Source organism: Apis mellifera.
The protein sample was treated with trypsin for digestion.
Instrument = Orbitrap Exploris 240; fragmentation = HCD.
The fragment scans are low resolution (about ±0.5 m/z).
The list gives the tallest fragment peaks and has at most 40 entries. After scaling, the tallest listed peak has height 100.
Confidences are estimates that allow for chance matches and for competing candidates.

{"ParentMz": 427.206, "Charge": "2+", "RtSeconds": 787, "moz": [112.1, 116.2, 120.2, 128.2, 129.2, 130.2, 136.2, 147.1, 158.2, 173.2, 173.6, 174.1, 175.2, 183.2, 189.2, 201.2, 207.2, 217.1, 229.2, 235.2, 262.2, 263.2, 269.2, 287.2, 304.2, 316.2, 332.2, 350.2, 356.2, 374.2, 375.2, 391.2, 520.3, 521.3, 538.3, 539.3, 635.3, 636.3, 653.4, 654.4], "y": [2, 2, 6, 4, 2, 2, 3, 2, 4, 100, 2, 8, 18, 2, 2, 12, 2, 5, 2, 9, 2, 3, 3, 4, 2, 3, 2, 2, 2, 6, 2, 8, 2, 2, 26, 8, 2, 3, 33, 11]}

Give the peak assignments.
175.2 y1 +R | 304.2 y2 +E | 391.2 y3 +S | 538.3 y4 +F | 653.4 y5 +D | 201.2 b2 +SL | 316.2 b3 +D | 158.2 y1-NH3 | 287.2 y2-NH3 | 374.2 y3-NH3 | 521.3 y4-NH3 | 635.3 y5-H2O | 636.3 y5-NH3 | 173.2 a2 | 120.2 immonium F | 375.2 y3-NH3 M+1 | 539.3 y4 M+1 | 654.4 y5 M+1

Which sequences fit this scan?
SLDFSER (almost certain, 99%)

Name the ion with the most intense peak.
The peak at m/z 173.2 is assigned to a2, which represents the first 2 residues (SL), charge 1+, minus CO.

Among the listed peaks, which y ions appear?
y1, y2, y3, y4 and y5.

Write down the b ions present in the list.
b2 and b3.